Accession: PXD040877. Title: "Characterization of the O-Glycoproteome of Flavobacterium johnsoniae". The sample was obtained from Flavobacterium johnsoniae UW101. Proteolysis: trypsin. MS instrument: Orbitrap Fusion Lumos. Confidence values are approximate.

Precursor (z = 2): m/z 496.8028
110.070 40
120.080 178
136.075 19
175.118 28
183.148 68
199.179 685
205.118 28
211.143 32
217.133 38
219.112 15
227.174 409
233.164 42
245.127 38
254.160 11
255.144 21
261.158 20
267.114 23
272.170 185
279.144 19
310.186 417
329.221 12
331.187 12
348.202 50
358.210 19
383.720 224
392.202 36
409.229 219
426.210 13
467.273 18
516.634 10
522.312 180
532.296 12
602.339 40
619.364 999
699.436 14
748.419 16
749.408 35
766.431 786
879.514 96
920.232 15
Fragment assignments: 110.070 is Imm-H | 120.080 is Imm-F | 175.118 is y1 | 183.148 is int PI-CO | 199.179 is a2 | 211.143 is int PI | 217.133 is int FP-CO | 227.174 is b2 | 233.164 is int IF-CO | 245.127 is int FP | 254.160 is y2-H2O | 255.144 is y2-NH3 | 261.158 is int IF | 272.170 is y2 | 310.186 is y5 2+ | 348.202 is int PIH | 358.210 is int IFP | 383.720 is y6 2+ | 392.202 is y3-NH3 | 409.229 is y3 | 522.312 is y4 | 602.339 is y5-NH3 | 619.364 is y5 | 749.408 is y6-NH3 | 766.431 is y6 | 879.514 is y7
Ranked matches:
  IIFPIHPR, probability 99%
Formula: C49H77N13O9
Calculated mass: 991.5967 Da
Backbone bonds with an ion: 7 of 7
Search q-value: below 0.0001
Taxon: Flavobacterium johnsoniae
Observed mass: 991.591 Da
Order not shown by the fragments: none